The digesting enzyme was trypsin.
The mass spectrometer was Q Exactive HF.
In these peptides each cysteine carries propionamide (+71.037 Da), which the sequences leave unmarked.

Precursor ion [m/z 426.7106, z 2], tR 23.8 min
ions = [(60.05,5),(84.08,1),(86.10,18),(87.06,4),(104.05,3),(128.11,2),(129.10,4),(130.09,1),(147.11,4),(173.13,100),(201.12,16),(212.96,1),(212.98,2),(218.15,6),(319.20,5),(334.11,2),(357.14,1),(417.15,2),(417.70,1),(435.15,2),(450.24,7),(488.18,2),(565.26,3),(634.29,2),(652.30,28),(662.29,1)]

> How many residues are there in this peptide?
8 residues.

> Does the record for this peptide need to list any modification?
Modifications to report: none.

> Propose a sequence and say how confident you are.
1. SLSDMTAK	very high, 99%

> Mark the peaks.
60.05 → a_1
84.08 → imm. K-NH3
86.10 → imm. L/I
104.05 → imm. M
129.10 → y_1-H2O
130.09 → y_1-NH3
147.11 → y_1
173.13 → a_2
201.12 → b_2
218.15 → y_2
319.20 → y_3
334.11 → internal SDM
417.70 → precursor-H2O^2
435.15 → internal SDMT
450.24 → y_4
565.26 → y_5
634.29 → y_6-H2O
652.30 → y_6

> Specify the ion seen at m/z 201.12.
Assignment for m/z 201.12: b_2, i.e. the first 2 residues (SL), charge 1+.

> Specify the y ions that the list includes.
y1, y2, y3, y4, y5 and y6.